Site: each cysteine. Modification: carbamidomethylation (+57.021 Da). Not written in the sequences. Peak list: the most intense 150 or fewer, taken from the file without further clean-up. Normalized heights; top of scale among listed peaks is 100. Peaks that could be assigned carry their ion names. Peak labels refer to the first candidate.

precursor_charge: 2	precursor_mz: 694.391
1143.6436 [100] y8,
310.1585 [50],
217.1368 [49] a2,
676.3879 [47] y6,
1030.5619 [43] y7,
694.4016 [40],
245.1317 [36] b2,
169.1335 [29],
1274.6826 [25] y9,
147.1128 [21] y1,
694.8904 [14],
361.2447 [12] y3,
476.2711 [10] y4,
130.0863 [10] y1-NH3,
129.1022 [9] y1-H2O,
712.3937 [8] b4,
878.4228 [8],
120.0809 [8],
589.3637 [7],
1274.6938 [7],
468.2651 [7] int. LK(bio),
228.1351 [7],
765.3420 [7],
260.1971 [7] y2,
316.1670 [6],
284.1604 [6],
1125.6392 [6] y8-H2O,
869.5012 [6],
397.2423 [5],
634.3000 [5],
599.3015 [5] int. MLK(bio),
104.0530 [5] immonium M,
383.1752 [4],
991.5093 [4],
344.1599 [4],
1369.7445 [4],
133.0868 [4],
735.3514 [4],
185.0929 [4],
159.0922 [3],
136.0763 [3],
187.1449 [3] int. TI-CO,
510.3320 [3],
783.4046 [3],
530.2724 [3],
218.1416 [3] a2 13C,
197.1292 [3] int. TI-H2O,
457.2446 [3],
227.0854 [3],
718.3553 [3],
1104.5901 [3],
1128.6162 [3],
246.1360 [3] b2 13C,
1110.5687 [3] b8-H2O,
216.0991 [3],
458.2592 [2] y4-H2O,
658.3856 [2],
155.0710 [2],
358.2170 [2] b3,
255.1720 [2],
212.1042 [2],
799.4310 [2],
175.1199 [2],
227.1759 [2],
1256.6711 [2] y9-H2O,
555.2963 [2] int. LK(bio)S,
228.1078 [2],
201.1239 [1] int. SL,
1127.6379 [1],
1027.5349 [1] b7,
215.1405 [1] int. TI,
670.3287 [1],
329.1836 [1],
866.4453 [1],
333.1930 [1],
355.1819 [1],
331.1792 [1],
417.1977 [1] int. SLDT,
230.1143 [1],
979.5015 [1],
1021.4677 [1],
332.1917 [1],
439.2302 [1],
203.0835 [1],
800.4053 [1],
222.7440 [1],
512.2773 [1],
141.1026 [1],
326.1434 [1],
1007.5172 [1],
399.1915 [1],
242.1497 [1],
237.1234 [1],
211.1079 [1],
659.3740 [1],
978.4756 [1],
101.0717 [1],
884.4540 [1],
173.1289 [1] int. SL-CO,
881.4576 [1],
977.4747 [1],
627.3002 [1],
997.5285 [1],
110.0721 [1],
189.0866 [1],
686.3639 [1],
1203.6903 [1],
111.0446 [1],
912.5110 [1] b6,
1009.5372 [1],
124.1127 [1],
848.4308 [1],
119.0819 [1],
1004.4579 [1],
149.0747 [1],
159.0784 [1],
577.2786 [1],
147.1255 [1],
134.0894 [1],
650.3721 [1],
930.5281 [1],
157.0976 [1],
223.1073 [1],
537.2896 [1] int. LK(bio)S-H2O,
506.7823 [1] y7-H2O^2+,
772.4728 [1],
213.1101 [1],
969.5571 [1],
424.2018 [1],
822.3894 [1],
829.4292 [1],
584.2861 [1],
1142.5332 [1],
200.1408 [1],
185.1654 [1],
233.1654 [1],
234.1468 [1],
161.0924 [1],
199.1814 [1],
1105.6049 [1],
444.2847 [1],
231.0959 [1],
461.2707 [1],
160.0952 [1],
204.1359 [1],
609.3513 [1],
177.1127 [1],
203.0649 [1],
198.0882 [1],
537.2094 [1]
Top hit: LMLK(bio)SLDTIK [90%]
Elemental formula: C62H110N14O17S2
Bonds covered: 8 of 9
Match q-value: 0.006
Precursor neutral mass: 1386.767 Da

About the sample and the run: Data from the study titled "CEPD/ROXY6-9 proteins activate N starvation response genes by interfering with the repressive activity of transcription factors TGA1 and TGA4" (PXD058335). The sample was sourced from Arabidopsis thaliana. Sample details: strain: Col-0; material: root; treatment: biotin 150 µM, 1 h; extract: streptavidin pull-down of biotinylated proteins. The sample was digested using trypsin. Instrument | Q Exactive HF. The peak lists were processed by MaxQuant, which moves fragments of known charge to their 1+ m/z.